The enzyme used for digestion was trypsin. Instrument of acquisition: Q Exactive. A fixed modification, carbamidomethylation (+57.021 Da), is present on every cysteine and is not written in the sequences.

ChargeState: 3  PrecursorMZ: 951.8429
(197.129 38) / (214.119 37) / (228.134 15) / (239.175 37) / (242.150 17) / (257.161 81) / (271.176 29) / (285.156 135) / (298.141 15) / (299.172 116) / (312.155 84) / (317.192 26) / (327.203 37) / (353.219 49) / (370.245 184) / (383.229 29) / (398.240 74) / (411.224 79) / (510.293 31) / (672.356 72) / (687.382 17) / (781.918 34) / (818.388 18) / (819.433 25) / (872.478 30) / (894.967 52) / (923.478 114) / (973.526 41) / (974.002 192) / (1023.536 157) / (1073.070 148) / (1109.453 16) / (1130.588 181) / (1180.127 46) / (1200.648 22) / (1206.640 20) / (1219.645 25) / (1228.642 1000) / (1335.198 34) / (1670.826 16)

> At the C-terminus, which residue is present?
R (arginine).

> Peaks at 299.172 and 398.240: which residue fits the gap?
The residue matching the gap of 99.068 is valine (V), residue mass 99.068.

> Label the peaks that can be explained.
317.192 [y3] | 687.382 [y6] | 781.918 [y14(2+)] | 894.967 [y16(2+)] | 923.478 [y17(2+)] | 974.002 [y18(2+)] | 1023.536 [y19(2+)] | 1073.070 [y20(2+)] | 1130.588 [y21(2+)] | 1180.127 [y22(2+)] | 1228.642 [y23(2+)] | 1335.198 [y26(2+)] | 242.150 [b3] | 299.172 [b4] | 398.240 [b5] | 1219.645 [y23-18(2+)] | 271.176 [a4] | 370.245 [a5] | 197.129 [VP internal] | 214.119 [GGV internal] | 285.156 [AGGV internal] | 298.141 [PEA internal] | 312.155 [PVD internal] | 353.219 [GVPV internal] | 411.224 [VPVD internal] | 510.293 [PVDVV internal]

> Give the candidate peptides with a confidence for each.
#1 LAGGVPVDVVTGPEAGYRVTVEQLEAAR 0.99

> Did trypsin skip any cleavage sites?
The number of missed sites is 1: after R18.